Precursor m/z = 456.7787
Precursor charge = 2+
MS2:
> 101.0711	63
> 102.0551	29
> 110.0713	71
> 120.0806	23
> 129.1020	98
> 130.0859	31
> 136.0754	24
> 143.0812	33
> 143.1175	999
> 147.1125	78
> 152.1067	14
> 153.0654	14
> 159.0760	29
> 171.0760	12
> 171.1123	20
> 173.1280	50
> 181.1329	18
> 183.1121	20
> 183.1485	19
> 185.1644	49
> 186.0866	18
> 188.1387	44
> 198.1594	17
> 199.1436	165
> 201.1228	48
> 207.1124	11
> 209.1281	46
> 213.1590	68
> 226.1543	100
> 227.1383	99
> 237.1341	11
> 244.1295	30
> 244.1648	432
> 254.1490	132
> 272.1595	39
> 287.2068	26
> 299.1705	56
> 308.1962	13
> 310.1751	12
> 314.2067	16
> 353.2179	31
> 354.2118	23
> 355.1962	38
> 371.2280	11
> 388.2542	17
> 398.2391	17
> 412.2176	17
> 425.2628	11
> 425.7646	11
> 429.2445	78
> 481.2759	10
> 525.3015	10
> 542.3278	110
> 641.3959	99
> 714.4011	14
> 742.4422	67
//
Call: [+57.0215]-LTVNAIPK
Probability correct: 60%
Not ruled out: [+57.0215]-LTVNAPIK - 15%
The order of two neighbouring residues is in doubt.
Observed mass: 911.543 Da
Labelled peaks for the first candidate: 147.1125: y1, 244.1648: y2, 542.3278: y5, 641.3959: y6, 742.4422: y7, 171.1123: b1, 272.1595: b2, 371.2280: b3, 129.1020: y1-H2O, 130.0859: y1-NH3, 226.1543: y2-H2O, 227.1383: y2-NH3, 525.3015: y5-NH3, 254.1490: b2-H2O, 353.2179: b3-H2O, 143.1175: a1, 173.1280: TV-CO internal, 183.1121: TV-H2O internal, 186.0866: NA internal, 201.1228: TV internal, 299.1705: NAI internal, 398.2391: VNAI internal

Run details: Sample source (organism): Rattus norvegicus. Recorded for this sample: method: nanoLC-MS/MS, data-dependent acquisition, label-free. Peptides were produced with trypsin as the protease.